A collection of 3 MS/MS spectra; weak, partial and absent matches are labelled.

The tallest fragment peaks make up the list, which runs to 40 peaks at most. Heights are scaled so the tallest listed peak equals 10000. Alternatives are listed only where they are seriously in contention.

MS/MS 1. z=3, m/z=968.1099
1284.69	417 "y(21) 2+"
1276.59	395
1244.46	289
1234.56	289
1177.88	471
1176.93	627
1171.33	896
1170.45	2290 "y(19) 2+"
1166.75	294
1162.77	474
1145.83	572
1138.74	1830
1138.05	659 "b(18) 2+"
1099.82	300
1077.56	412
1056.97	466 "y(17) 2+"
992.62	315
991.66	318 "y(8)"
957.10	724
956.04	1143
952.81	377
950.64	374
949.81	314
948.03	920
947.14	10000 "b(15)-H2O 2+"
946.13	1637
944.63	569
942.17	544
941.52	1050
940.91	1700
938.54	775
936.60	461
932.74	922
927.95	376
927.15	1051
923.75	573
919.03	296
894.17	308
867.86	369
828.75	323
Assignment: C(+71.04)C(+57.02)TKPESERM(+15.99)PC(+57.02)TEDYLSLILNR
Confidence in the match: 40%

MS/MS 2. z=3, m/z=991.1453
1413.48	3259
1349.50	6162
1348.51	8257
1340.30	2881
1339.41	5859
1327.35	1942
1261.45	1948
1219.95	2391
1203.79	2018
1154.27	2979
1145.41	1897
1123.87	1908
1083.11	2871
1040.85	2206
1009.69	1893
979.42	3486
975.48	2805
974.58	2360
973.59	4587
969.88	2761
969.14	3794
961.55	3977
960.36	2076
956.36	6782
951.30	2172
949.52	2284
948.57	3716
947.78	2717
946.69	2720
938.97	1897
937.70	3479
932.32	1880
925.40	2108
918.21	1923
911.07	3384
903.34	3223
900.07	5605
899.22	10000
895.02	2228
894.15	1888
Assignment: not identified

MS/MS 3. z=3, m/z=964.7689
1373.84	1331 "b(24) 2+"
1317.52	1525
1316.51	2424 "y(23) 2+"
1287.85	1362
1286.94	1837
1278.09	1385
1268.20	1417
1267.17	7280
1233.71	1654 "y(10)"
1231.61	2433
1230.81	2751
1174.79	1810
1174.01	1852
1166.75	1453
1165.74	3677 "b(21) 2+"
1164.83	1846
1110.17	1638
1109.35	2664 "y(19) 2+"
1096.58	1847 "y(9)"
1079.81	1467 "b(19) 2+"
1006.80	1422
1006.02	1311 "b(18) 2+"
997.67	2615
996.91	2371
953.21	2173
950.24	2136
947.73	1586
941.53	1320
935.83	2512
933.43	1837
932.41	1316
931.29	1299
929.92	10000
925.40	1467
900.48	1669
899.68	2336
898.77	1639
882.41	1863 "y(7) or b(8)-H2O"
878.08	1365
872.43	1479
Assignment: TC(+57.02)VADESHAGC(+57.02)E(+14.02)KSLHTLFGDE(+14.02)LC(+57.02)K
Confidence in the match: 25%
Close rivals: TC(+57.02)VADESHAGC(+57.02)EK(+14.02)SLHTLFGDE(+14.02)LC(+57.02)K (confidence 20%); TC(+57.02)VADESHAGC(+57.02)E(+14.02)KSLHTLFGD(+14.02)ELC(+57.02)K (confidence 15%); TC(+57.02)VADESHAGC(+57.02)EK(+14.02)SLHTLFGD(+14.02)ELC(+57.02)K (confidence 10%)

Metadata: Organism: Staphylococcus aureus. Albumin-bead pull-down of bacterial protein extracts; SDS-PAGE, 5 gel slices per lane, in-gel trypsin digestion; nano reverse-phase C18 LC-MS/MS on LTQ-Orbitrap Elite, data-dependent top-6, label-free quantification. Conditions of this sample: genotype: srtA deletion; treatment: albumin bait; extract: albumin pull-down. Digest: trypsin. Fragmentation: CID; instrument: LTQ Orbitrap Elite. MS2 resolution: low (0.5 m/z tolerance).